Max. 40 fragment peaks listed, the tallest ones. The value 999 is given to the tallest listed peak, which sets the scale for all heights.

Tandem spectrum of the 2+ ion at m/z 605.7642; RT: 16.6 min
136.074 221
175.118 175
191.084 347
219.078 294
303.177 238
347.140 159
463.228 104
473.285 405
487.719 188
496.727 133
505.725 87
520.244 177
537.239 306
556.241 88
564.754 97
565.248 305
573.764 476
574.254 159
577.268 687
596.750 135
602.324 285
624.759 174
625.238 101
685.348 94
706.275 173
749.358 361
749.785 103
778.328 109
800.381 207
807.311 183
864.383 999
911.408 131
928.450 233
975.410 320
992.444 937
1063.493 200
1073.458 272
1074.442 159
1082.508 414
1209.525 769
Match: M[Oxidation]AQDM[Oxidation]EGLQR [high, 99%]
Formula: C46H79N15O19S2 | Mass error: +1.7 ppm | Bonds covered: 8 of 9 | Stretches of unproven order: G7-L8
Assignments: 175.118 [y(1)+], 191.084 [a(2)+], 219.078 [b(2)+], 303.177 [y(2)+], 347.140 [b(3)+], 473.285 [y(4)+], 487.719 [y(8)-H2O++], 496.727 [y(8)++], 573.764 [parent-CH4SO++], 596.750 [parent-H2O++], 602.324 [y(5)+], 749.358 [y(6)+], 864.383 [y(7)+], 928.450 [y(8)-CH4SO+], 975.410 [y(8)-NH3+], 992.444 [y(8)+], 1063.493 [y(9)+]

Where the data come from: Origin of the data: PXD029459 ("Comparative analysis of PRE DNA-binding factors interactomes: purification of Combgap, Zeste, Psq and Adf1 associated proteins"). The sample material stems from Drosophila melanogaster. Conditions of this sample: strain: S2 cells; material: nuclear extract; extract: immunoprecipitation eluate. Digestion protease: trypsin. Tandem mass spectra were obtained on Orbitrap Fusion Lumos.